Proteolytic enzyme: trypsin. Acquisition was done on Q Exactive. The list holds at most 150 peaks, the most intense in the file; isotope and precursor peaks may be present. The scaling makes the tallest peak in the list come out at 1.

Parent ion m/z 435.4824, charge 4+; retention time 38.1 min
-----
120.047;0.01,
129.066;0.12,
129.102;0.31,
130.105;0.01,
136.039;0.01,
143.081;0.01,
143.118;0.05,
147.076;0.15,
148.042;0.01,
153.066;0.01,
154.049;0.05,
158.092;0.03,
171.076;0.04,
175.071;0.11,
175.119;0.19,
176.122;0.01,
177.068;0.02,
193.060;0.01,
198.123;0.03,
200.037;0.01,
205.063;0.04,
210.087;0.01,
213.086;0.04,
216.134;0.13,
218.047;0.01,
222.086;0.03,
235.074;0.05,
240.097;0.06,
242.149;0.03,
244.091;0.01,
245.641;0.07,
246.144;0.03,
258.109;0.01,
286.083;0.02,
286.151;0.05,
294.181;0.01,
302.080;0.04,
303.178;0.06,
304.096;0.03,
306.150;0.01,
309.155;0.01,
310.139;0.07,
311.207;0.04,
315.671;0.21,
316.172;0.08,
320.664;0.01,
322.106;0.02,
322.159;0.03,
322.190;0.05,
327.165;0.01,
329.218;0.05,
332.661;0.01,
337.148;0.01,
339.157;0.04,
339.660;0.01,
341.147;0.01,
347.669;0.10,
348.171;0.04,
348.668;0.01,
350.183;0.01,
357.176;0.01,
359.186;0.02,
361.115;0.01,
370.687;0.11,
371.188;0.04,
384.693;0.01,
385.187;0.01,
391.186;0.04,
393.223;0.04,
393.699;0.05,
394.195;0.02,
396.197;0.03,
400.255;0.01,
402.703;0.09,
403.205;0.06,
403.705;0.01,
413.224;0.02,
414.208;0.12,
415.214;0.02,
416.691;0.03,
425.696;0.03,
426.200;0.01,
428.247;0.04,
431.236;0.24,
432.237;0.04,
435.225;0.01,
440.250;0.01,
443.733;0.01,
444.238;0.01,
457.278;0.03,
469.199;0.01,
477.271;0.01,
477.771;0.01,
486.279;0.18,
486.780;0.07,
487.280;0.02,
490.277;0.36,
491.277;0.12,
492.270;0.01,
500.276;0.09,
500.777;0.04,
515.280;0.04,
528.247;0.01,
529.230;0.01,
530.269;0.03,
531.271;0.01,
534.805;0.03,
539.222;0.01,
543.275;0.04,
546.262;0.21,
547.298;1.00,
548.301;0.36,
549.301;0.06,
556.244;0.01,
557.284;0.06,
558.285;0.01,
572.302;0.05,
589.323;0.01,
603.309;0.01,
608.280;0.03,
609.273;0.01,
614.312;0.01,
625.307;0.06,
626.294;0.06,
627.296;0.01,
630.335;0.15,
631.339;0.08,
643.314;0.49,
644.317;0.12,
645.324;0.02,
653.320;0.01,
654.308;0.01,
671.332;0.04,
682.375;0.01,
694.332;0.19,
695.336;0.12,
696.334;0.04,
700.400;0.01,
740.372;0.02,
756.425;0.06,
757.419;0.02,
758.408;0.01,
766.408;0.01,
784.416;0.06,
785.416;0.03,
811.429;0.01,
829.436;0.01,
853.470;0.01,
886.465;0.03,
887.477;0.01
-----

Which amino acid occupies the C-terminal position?
Residue: arginine (R).

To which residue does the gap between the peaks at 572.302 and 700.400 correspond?
With a residue mass of 128.095, lysine (K) matches the gap of 128.098.

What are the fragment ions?
175.119 -> y1 +R | 303.178 -> y2 +Q | 431.236 -> y3 +Q | 546.262 -> y4 +D | 643.314 -> y5 +P | 322.159 -> y5 2+ | 740.372 -> y6 +P | 370.687 -> y6 2+ | 216.134 -> b2 +SK | 329.218 -> b3 +I | 457.278 -> b4 +Q | 572.302 -> b5 +D | 700.400 -> b6 +K | 829.436 -> b7 +E | 886.465 -> b8 +G | 443.733 -> b8 2+ | 500.276 -> b9 2+ +I | 158.092 -> y1-NH3 | 286.151 -> y2-NH3 | 413.224 -> y3-H2O | 414.208 -> y3-NH3 | 528.247 -> y4-H2O | 529.230 -> y4-NH3 | 625.307 -> y5-H2O | 626.294 -> y5-NH3 | 198.123 -> b2-H2O | 311.207 -> b3-H2O | 440.250 -> b4-NH3 | 811.429 -> b7-H2O | 310.139 -> internal PPD | 341.147 -> internal PDQ | 357.176 -> internal IQD | 428.247 -> internal KEGI | 176.122 -> y1 isotope | 371.188 -> y6 2+ isotope | 415.214 -> y3-NH3 isotope | 432.237 -> y3 isotope | 444.238 -> b8 2+ isotope | 500.777 -> b9 2+ isotope | 627.296 -> y5-NH3 isotope | 644.317 -> y5 isotope | 645.324 -> y5 2nd isotope

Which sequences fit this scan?
1. SKIQDKEGIPPDQQR (confidence 99%)

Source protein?
Ubiquitin-ribosomal protein eL40A fusion protein (RPL40A, P0CH08), residues 28 to 42 (not unique: other genes encoding it, 2).

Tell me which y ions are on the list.
y1, y2, y3, y4, y5 and y6.